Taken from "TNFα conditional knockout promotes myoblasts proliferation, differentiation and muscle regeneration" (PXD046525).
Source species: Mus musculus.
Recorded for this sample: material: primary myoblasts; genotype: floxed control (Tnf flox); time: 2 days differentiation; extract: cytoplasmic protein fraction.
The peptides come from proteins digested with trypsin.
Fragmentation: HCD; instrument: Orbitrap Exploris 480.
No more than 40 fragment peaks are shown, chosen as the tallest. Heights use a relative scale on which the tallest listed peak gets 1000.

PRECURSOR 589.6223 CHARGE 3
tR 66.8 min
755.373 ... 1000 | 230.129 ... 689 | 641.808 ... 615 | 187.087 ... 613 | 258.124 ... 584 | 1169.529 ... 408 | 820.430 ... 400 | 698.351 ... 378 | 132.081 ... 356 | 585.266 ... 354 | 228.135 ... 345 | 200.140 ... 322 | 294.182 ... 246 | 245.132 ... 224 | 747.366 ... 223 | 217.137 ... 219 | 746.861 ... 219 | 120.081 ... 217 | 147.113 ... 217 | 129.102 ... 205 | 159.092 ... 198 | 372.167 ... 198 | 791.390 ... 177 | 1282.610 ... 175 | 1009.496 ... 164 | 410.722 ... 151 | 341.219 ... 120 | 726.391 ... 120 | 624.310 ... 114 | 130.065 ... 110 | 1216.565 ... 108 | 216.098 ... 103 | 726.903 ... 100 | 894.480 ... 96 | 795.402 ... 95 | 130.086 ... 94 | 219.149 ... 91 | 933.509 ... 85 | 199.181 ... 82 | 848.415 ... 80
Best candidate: AWNLIC[+57.0215]DVSREEFK
Estimated confidence: 99%
Chemical formula: C78H119N21O24S; Monoisotopic mass: 1765.8458 Da; Precursor error: -0.4 ppm; Bonds covered: 9 of 13; Source protein: Arginine--tRNA ligase, cytoplasmic (Rars1, Q9D0I9); Residues: 307-320; Organism: Mus musculus; Precursor neutral mass: 1765.845 Da
Peaks accounted for: 120.081 [imm F], 129.102 [y1-H2O], 130.086 [y1-NH3], 147.113 [y1], 159.092 [imm W], 200.140 [int(NL-CO)], 228.135 [int(NL)], 230.129 [a2], 258.124 [b2], 294.182 [y2], 341.219 [int(NLI)], 372.167 [b3], 585.266 [y9++], 641.808 [y10++], 698.351 [y11++], 746.861 [y12-NH3++], 747.366 [y12-NH3++ M+1], 755.373 [y12++], 795.402 [y6], 848.415 [y13++], 1009.496 [y8], 1169.529 [y9], 1282.610 [y10]